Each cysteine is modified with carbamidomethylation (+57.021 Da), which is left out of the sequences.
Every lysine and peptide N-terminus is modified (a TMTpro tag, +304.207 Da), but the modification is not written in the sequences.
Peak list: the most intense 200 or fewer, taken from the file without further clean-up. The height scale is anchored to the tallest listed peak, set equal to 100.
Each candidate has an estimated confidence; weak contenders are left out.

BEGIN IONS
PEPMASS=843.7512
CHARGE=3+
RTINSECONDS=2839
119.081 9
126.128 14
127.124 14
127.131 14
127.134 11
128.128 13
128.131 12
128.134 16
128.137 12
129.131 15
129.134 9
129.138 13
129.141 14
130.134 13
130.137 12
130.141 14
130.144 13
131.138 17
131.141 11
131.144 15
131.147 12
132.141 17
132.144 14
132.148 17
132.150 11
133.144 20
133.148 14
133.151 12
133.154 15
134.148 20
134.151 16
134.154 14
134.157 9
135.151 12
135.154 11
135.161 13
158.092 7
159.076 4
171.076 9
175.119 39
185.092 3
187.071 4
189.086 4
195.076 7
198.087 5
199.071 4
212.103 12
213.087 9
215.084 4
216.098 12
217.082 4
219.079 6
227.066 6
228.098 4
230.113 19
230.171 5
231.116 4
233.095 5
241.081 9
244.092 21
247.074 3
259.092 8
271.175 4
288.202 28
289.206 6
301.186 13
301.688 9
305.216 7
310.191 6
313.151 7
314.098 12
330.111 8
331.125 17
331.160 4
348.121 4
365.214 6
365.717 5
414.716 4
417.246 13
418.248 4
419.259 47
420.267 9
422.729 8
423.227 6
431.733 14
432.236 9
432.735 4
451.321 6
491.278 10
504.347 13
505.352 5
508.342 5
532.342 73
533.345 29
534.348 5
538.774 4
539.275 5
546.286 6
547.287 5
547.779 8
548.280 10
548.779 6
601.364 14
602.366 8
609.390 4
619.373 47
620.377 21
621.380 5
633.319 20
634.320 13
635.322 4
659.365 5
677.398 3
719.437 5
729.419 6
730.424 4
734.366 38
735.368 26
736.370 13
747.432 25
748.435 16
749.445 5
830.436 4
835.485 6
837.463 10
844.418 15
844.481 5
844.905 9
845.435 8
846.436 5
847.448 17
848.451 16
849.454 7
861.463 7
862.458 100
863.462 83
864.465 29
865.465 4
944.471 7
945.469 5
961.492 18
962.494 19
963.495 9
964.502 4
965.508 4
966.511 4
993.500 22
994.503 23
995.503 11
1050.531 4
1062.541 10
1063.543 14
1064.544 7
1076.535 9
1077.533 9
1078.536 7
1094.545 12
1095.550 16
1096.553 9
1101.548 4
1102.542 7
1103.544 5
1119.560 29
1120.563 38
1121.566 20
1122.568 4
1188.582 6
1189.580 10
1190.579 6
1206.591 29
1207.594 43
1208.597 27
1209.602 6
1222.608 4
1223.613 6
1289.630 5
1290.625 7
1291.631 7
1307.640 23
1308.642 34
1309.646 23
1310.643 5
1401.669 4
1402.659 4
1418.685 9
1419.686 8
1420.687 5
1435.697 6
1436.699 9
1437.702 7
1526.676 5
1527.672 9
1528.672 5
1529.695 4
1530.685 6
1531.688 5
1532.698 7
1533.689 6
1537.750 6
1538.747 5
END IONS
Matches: {"NISQDMTQTSGTNLTSEELR": 0.99}
Modifications: only the fixed ones | Formula: C96[13C]7H174N28[15N]2O41S | Monoisotopic mass: 2528.2349 Da | Cleavages seen: 19 of 19 | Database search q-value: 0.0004 | Protein: Ataxin-3 (ATXN3, P54252) | Residues the ladder does not order: none
Peak identities: b5 862.458, b5 13C 863.462, b2 532.342, b3 619.373, b1 419.259, y1 175.119, y10 13C 1120.563, y6 734.366, y12 13C 1308.642, b2 13C 533.345, y10 1119.560, b5 13C2 864.465, y11 1206.591, y2 288.202, y6 13C 735.368, b4 747.432, y12 1307.640, b6 13C 994.503, y12 13C2 1309.646, b6 993.500, b3 13C 620.377, int QD 244.092, y5 633.319, tag reporter 134.148, y10 13C2 1121.566, tag reporter 133.144, int TQ 230.113, y8 13C 962.494, y8 961.492, int SQD 331.125, tag reporter 132.148, tag reporter 132.141, y7 847.448, tag reporter 131.138, tag reporter 134.151, y7 13C 848.451, b4 13C 748.435, b7 13C 1095.550, tag reporter 128.134, tag reporter 129.131, tag reporter 131.144, tag reporter 133.154, b3-H2O 601.364, tag reporter 129.141, tag reporter 132.144, tag reporter 127.131, tag reporter 126.128, tag reporter 130.141, tag reporter 134.154, tag reporter 133.148, tag reporter 127.124, tag reporter 130.134, tag reporter 129.138, tag reporter 130.144, y3 417.246, y5 13C 634.320, a2 504.347, tag reporter 135.161, tag reporter 128.128, y6 13C2 736.370, tag reporter 130.137, tag reporter 131.147, tag reporter 128.131, tag reporter 133.151, int SQ 216.098, tag reporter 128.137, b7 1094.545, tag reporter 135.151, int TQ-H2O 212.103, tag reporter 127.134, b6 13C2 995.503, tag reporter 135.154, tag reporter 131.141, tag reporter 132.150, y9 1062.541, b7-H2O 13C 1077.533, b7-H2O 1076.535, int EE-H2O 241.081, y13 13C 1436.699, y13-NH3 1418.685, b7 13C2 1096.553, tag reporter 134.157, tag reporter 129.134, int TS-H2O 171.076, y8 13C2 963.495, b3-H2O 13C 602.366, int DMT-H2O 330.111, y13-NH3 13C 1419.686, b5-NH3 845.435, int EE 259.092, b7-H2O 13C2 1078.536, y12-NH3 13C 1291.631, y1-NH3 158.092, y12-NH3 1290.625, y8-NH3 944.471, y7 13C2 849.454, y13 13C2 1437.702, cleaved tag 305.216, int TQT-H2O 313.151, y10-NH3 1102.542, y11-H2O 1188.582, y4 546.286, b4-H2O 729.419, int DM-CO 219.079, y2 13C 289.206, y13 1435.697, b5-NH3 13C 846.436, b2 13C2 534.348, y12 13C3 1310.643, int MT 233.095, y10-NH3 13C 1103.544, y13-NH3 13C2 1420.687, int SQ-H2O 198.087, a4 719.437, b4 13C2 749.445, a2 13C 505.352, b3 13C2 621.380, y8-NH3 13C 945.469, y12-H2O 1289.630, int TS 189.086, int MT-H2O 215.084, y2-NH3 271.175, int SE-H2O 199.071, y3 13C 418.248, int DMT 348.121, int TQT 331.160, y10-H2O 1101.548, int SE 217.082, y10 13C3 1122.568, b4-H2O 13C 730.424, y8 13C3 964.502, y5 13C2 635.322, int GT 159.076, b5 13C3 865.465, int TQ 13C 231.116, a6 13C 966.511, b8 1222.608, a6 965.508, int DM 247.074

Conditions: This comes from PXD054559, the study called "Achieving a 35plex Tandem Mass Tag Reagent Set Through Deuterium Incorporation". Organism of origin: Homo sapiens. The digest was prepared with trypsin. The peptide ions were fragmented by HCD.